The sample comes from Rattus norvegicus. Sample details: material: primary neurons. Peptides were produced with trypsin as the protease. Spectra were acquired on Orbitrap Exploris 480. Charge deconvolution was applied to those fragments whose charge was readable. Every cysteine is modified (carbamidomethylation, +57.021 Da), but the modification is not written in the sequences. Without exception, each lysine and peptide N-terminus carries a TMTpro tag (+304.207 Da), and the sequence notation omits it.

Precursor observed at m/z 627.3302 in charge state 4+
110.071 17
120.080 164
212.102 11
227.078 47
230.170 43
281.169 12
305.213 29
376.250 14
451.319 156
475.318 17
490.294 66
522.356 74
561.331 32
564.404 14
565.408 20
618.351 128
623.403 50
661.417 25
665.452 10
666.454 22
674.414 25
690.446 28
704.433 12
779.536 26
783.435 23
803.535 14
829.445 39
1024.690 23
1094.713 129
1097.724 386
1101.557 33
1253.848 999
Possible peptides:
* ANAGPNTNGSQFFICTAK - 0.99
Elemental formula: C97[13C]14H174N26[15N]4O33S; Calculated monoisotopic mass: 2505.2931 Da; Mass error: -0.6 ppm; Share of listed intensity explained: 30%; Cleavages seen: 10 of 17; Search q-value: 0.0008; Order not shown by the fragments: P5-N6, T7-G9, S10-I14
Annotated peaks: 120.080 imm. F, 305.213 intact tag, 376.250 b_1, 451.319 y_1, 490.294 b_2, 522.356 y_2, 561.331 b_3, 618.351 b_4, 623.403 y_3, 783.435 y_4, 829.445 b_6, 1101.557 b_9